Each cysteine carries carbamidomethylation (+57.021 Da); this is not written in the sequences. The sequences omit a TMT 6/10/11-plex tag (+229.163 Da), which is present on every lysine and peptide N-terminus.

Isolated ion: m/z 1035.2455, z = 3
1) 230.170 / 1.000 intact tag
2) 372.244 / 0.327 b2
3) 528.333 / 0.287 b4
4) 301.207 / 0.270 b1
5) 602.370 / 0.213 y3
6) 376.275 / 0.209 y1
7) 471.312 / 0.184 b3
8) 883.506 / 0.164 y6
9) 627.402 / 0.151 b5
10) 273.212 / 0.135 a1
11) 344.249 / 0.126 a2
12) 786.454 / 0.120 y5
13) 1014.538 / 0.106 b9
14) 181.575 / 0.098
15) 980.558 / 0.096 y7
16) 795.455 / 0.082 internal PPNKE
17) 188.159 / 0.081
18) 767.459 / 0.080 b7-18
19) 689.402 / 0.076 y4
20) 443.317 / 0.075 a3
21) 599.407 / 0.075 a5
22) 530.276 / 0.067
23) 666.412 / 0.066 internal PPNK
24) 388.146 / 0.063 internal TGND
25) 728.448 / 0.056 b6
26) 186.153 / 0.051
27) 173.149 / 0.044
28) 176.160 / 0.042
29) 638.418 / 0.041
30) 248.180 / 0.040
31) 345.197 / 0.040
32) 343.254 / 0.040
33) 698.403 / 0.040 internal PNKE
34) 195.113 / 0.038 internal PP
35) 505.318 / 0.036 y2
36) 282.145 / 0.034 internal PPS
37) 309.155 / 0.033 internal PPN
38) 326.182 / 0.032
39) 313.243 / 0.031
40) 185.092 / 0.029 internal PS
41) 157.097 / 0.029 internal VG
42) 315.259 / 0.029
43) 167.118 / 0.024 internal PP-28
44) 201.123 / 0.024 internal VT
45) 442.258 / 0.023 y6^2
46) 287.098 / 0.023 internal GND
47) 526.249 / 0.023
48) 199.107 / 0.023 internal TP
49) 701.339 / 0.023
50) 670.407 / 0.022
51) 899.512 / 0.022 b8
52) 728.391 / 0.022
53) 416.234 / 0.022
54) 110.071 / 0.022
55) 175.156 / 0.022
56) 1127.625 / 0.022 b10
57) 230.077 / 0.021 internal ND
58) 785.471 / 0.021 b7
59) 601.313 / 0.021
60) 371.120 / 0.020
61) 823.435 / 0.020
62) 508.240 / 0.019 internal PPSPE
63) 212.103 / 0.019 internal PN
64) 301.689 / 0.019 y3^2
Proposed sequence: AAVGVTGNDITTPPNKEPPPSPEK [high]
Modified residues: only the fixed ones
Elemental formula: C129[13C]12H230N31[15N]3O43
Calculated mass: 3102.7170 Da
Precursor mass error: -0.7 ppm
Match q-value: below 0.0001
Protein: Microtubule-associated protein 4 (Map4, P27546)
Residues: 647-670
Organism: Mus musculus
Stretches of unproven order: T11-E17

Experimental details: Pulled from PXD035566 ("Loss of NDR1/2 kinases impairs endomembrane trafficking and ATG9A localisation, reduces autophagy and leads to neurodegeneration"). Source species: Mus musculus. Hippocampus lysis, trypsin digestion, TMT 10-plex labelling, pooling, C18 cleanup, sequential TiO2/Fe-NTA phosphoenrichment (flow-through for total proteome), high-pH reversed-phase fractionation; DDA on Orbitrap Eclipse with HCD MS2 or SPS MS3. Sample conditions: strain: C57BL/6J background; material: hippocampus; time: postnatal day 20; extract: total proteome (phospho-enrichment flow-through), high-pH reversed-phase fraction; tmt mix: 5 control and 5 Ndr1/2 double knockout hippocampi; fraction: high-pH fraction 4. Digest: trypsin. Data were collected with HCD fragmentation on Orbitrap Eclipse.